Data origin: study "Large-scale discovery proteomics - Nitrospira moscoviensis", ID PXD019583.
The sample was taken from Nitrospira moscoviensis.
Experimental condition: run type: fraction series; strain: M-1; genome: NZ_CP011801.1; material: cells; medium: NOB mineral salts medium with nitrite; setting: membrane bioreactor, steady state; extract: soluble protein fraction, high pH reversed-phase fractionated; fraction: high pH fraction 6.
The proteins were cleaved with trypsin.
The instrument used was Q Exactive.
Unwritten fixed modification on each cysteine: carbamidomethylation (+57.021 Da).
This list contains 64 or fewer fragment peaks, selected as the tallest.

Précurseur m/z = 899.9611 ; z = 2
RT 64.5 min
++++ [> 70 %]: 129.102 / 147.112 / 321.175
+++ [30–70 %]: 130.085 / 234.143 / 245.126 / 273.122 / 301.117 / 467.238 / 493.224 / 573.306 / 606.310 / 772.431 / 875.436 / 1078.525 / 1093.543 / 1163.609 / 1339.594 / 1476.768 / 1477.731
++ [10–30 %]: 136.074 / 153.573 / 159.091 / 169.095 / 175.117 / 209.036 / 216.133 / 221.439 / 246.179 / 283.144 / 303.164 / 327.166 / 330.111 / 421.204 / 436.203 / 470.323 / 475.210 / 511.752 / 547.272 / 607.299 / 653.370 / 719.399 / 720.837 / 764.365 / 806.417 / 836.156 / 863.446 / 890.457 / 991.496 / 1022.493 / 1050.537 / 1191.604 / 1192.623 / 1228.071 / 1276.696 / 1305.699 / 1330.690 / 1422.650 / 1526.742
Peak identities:
  147.112 y1
  246.179 y2
  875.436 b8
  1022.493 b9
  511.752 b9(2+)
  1093.543 b10
  547.272 b10(2+)
  1339.594 b12
  720.837 b13(2+)
  129.102 y1-H2O
  130.085 y1-NH3
  1422.650 b13-H2O
  136.074 immonium Y
Putative peptide: AARPSYTQFAMDTLVK, very likely, 90%
PTMs: none | Monoisotopic mass: 1797.9084 Da | Share of listed intensity explained: 28% | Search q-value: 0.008 | Protein match: 1-deoxy-D-xylulose-5-phosphate synthase (dxs, A0A0K2G973) | Taxon: Nitrospira moscoviensis | Order taken from the database: A1-Q8, M11-D12